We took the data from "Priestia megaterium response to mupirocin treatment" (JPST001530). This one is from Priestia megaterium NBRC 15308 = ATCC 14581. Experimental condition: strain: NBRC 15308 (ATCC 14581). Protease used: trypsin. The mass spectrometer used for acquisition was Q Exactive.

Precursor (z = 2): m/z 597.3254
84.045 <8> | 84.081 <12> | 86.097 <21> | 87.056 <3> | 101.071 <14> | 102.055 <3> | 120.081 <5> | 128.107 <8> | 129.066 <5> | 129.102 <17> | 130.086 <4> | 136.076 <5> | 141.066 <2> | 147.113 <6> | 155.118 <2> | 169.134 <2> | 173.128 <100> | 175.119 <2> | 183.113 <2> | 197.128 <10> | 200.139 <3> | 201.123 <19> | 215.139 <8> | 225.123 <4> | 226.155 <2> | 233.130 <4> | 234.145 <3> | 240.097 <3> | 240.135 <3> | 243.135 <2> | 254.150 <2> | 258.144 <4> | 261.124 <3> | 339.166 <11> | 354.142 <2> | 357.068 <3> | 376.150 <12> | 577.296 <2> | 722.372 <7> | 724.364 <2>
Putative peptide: TVGTLPYDISK (confident)
Modifications: none
Molecular formula: C54H88N12O18
Calculated monoisotopic mass: 1192.6340 Da
Precursor error: +1.9 ppm
Share of listed intensity explained: 73%
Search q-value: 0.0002
Observed mass: 1192.636 Da
Assignments:
147.113 → y_1
234.145 → y_2
722.372 → y_6
201.123 → b_2
258.144 → b_3
129.102 → y_1-18
130.086 → y_1-17
183.113 → b_2-18
240.135 → b_3-18
173.128 → a_2
197.128 → int. TL-18
215.139 → int. TL
233.130 → int. PY-28
261.124 → int. PY
376.150 → int. PYD
84.081 → imm. K-17
86.097 → imm. L/I
136.076 → imm. Y